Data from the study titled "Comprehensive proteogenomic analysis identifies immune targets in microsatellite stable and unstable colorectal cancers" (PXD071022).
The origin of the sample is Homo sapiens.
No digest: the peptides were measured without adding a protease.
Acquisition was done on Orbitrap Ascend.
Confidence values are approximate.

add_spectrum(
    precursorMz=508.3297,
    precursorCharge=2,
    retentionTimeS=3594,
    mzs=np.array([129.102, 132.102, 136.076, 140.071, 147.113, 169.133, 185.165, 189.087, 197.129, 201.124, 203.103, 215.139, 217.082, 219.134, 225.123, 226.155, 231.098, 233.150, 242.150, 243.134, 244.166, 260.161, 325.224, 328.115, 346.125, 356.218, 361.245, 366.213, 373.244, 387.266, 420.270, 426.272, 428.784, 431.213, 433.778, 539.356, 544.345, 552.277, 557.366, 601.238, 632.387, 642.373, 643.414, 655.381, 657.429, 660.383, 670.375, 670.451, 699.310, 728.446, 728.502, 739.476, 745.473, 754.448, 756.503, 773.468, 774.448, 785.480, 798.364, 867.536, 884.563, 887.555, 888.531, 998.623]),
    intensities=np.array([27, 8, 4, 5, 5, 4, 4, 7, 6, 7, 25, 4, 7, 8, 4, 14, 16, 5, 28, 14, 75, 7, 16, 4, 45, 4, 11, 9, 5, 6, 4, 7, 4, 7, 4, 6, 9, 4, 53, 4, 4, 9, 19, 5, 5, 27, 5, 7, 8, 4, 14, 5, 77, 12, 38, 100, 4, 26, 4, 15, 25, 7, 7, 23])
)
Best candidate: KTKSVVLQL (prob. 99%)
Modifications: none
Chemical formula: C46H86N12O13
Precursor error: +1.1 ppm
Explained intensity: 21%
Explained peaks: y1 at 132.10, y2-18 at 242.15, y2-17 at 243.13, y2 at 260.16, y3-17 at 356.22, y3 at 373.24, b8-18^2 at 433.78, b5 at 544.35, b6 at 643.41, a7 at 728.50, b7-17 at 739.48, b7 at 756.50, b8-17 at 867.54, b8 at 884.56, y8 at 887.56